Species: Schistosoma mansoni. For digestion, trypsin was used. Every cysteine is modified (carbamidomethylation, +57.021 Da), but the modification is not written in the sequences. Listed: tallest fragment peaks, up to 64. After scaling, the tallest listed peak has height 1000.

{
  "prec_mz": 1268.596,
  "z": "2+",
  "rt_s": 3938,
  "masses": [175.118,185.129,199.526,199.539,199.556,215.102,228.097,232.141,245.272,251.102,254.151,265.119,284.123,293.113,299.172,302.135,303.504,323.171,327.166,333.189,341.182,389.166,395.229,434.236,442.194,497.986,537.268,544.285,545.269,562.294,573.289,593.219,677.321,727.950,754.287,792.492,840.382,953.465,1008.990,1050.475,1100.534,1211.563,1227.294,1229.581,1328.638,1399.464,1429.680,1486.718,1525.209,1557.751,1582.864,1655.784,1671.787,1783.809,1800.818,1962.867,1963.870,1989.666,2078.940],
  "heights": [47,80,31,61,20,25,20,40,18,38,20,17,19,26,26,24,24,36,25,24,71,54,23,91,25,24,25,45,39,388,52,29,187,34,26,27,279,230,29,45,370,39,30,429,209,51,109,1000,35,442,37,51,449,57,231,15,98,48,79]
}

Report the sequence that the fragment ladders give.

The precursor ion at m/z 1268.596 carries charge 2+, so its neutral mass is 2535.177 Da.

The y ladder begins at 19.018 (water plus a proton) and is read from the C-terminus:
y1 175.118: +156.100 = R
y2 232.141: +57.023 = G
y3 333.189: +101.048 = T
y4 434.236: +101.047 = T
y5 562.294: +128.058 = Q
y6 677.321: +115.027 = D
y7 840.382: +163.061 = Y
y8 953.465: +113.083 = L/I
y9 1100.534: +147.069 = F
y10 1229.581: +129.047 = E
y11 1328.638: +99.057 = V
y12 1429.680: +101.042 = T
y13 1486.718: +57.038 = G
y14 1557.751: +71.033 = A
y15 1671.787: +114.036 = N
y16 1800.818: +129.031 = E
y17 1963.870: +163.052 = Y
Remaining mass between the last y ion and MH+: 572.31 = an unresolved gap

Start at 1.007 (a proton) and follow the b series from the N-terminus:
b2 185.129: +184.122 = a gap that fits A + L/I (order open)
b(n) 573.289: +388.160 = an unresolved gap
b(n) 1050.475: +477.186 = an unresolved gap

Putting the steps together: [184.122][388.160]YENAGTVEFLYDQTTGR. This is not a full sequence. L is written for L/I.

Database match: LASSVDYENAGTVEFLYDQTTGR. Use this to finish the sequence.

184.122 Da is LA, whose residues add up to 184.121.
388.160 Da is SSVD, whose residues add up to 388.159.
Calculated mass 2535.177 Da; observed 2535.177 Da.

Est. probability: 99%
Annotated peaks: 175.118 -> y1 | 185.129 -> b2 | 215.102 -> internal VD | 232.141 -> y2 | 254.151 -> b3-H2O | 265.119 -> internal YE-CO | 284.123 -> internal SVD-H2O | 293.113 -> internal YE | 302.135 -> internal SVD | 333.189 -> y3 | 341.182 -> b4-H2O | 389.166 -> internal SSVD | 434.236 -> y4 | 544.285 -> y5-H2O | 545.269 -> y5-NH3 | 562.294 -> y5 | 573.289 -> b6 | 677.321 -> y6 | 840.382 -> y7 | 953.465 -> y8 | 1050.475 -> b10 | 1100.534 -> y9 | 1211.563 -> y10-H2O | 1229.581 -> y10 | 1328.638 -> y11 | 1429.680 -> y12 | 1486.718 -> y13 | 1557.751 -> y14 | 1671.787 -> y15 | 1783.809 -> y16-NH3 | 1800.818 -> y16 | 1963.870 -> y17 | 2078.940 -> y18